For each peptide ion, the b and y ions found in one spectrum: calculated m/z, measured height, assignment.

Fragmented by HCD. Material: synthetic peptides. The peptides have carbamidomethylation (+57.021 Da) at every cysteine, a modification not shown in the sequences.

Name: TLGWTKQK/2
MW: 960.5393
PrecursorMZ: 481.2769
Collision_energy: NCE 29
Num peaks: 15
147.113 50 y1
215.139 250 b2
272.160 40 b3
275.171 40 y2
345.700 20 y5++
374.211 180 y6++
403.266 50 y3
430.753 150 y7++
458.240 10 b4
504.314 170 y4
559.287 10 b5
690.393 90 y5
747.415 999 y6
815.441 30 b7
860.499 30 y7

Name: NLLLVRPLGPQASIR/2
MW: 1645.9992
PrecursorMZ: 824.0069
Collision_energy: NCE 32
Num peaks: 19
175.119 490 y1
228.134 390 b2
288.203 30 y2
341.218 490 b3
454.302 250 b4
469.775 40 y9++
553.371 40 b5
597.359 30 y11++
671.383 120 y6
709.472 360 b6
728.405 100 y7
841.489 40 y8
919.609 60 b8
938.542 999 y9
976.630 110 b9
1201.742 50 b11
1272.779 100 b12
1359.811 40 b13
1472.895 160 b14

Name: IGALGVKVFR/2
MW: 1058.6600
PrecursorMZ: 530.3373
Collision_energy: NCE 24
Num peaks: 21
171.113 130 b2
175.119 80 y1
242.150 430 b3
322.187 70 y2
353.224 80 y6++
355.234 100 b4
409.766 360 y7++
412.255 40 b5
421.256 120 y3
445.285 400 y8++
473.795 999 y9++
511.324 80 b6
549.351 320 y4
639.419 20 b7
648.419 130 y5
705.441 709 y6
738.487 30 b8
818.525 110 y7
885.556 30 b9
889.562 60 y8
946.583 90 y9

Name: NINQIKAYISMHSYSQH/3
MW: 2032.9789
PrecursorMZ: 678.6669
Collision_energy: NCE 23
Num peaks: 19
156.077 999 y1
228.134 300 b2
379.664 200 y6++
445.185 200 y7++
470.236 100 b4
488.701 100 y8++
534.231 100 y4
583.320 100 b5
621.263 300 y5
662.293 200 y11++
707.369 300 b12++
726.340 300 y12++
750.885 100 b13++
758.322 200 y6
782.882 200 y13++
846.912 100 y14++
903.933 699 y15++
939.962 400 b16++
976.394 100 y8

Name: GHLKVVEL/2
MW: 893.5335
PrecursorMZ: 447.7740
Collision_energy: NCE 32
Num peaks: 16
132.102 400 y1
195.088 999 b2
261.145 70 y2
268.171 60 b5++
308.172 470 b3
317.705 80 b6++
360.213 40 y3
382.227 60 b7++
419.263 60 y7++
436.267 190 b4
459.281 10 y4
535.335 400 b5
587.376 100 y5
634.404 220 b6
700.460 120 y6
763.446 120 b7

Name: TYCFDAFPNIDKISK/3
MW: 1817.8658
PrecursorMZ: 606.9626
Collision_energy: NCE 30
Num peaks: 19
147.113 130 y1
234.145 110 y2
265.118 180 b2
347.229 60 y3
425.149 90 b3
457.769 480 y8++
475.324 80 y4
531.303 110 y9++
566.822 90 y10++
590.351 130 y5
624.335 210 y11++
697.869 250 y12++
703.435 110 y6
777.885 669 y13++
817.478 160 y7
914.531 999 y8
1061.599 160 y9
1132.636 100 y10
1247.663 140 y11